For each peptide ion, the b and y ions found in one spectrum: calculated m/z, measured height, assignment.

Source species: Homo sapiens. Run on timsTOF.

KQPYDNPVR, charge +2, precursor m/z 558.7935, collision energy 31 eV
257.161 (rel. int. 26) b2
371.240 (rel. int. 31) y3
485.283 (rel. int. 34) y4
517.277 (rel. int. 16) b4
600.310 (rel. int. 19) y5
746.347 (rel. int. 16) b6
763.373 (rel. int. 15) y6
843.400 (rel. int. 25) b7
860.426 (rel. int. 100) y7
988.485 (rel. int. 15) y8

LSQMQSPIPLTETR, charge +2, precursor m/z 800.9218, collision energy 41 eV
329.182 (rel. int. 58) b3
460.222 (rel. int. 22) b4
506.257 (rel. int. 70) y4
588.281 (rel. int. 71) b5
619.341 (rel. int. 100) y5
675.313 (rel. int. 66) b6
716.394 (rel. int. 52) y6
772.366 (rel. int. 51) b7
829.478 (rel. int. 29) y7
926.531 (rel. int. 66) y8
982.503 (rel. int. 50) b9
1013.563 (rel. int. 60) y9
1141.621 (rel. int. 85) y10
1272.662 (rel. int. 18) y11

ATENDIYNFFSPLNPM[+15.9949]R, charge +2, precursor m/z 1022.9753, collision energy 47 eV
419.207 (rel. int. 100) y3
531.205 (rel. int. 24) b5
533.250 (rel. int. 66) y4
644.289 (rel. int. 97) b6
743.387 (rel. int. 80) y6
807.352 (rel. int. 76) b7
830.419 (rel. int. 31) y7
921.395 (rel. int. 52) b8
977.487 (rel. int. 78) y8
1068.463 (rel. int. 52) b9
1124.556 (rel. int. 61) y9
1238.599 (rel. int. 46) y10
1514.746 (rel. int. 78) y12

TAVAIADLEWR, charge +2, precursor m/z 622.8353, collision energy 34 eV
603.325 (rel. int. 100) y4
642.346 (rel. int. 52) b7
718.352 (rel. int. 62) y5
789.389 (rel. int. 30) y6
902.473 (rel. int. 29) y7
973.510 (rel. int. 54) y8
1072.579 (rel. int. 35) y9
1143.616 (rel. int. 42) y10